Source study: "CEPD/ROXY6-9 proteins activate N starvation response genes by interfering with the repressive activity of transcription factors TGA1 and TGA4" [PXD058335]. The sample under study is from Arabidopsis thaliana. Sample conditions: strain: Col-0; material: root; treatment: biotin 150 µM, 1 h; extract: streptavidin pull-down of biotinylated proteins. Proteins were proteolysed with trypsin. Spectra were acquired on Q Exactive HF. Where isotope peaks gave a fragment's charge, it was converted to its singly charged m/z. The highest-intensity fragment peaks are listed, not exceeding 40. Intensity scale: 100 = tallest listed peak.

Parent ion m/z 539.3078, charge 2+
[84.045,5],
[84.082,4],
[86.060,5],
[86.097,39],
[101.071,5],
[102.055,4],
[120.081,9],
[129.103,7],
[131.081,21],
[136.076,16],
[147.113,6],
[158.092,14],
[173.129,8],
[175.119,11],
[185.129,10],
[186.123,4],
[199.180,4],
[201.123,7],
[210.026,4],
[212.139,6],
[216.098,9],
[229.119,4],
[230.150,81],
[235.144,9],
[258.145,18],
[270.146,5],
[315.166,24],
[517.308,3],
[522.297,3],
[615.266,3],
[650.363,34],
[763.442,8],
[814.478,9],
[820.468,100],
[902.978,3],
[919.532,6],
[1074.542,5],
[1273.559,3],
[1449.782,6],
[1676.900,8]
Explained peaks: 175.119 y1 | 522.297 y4 | 650.363 y6 | 763.442 y7 | 820.468 y8 | 919.532 y9 | 258.145 b2 | 315.166 b3 | 158.092 y1-17 | 131.081 a1 | 230.150 a2 | 185.129 int. LA | 86.097 imm. L/I | 136.076 imm. Y
Rank 1: [Carbamidomethyl]-TVGIGAYLAR 80%
Measured neutral mass: 1076.601 Da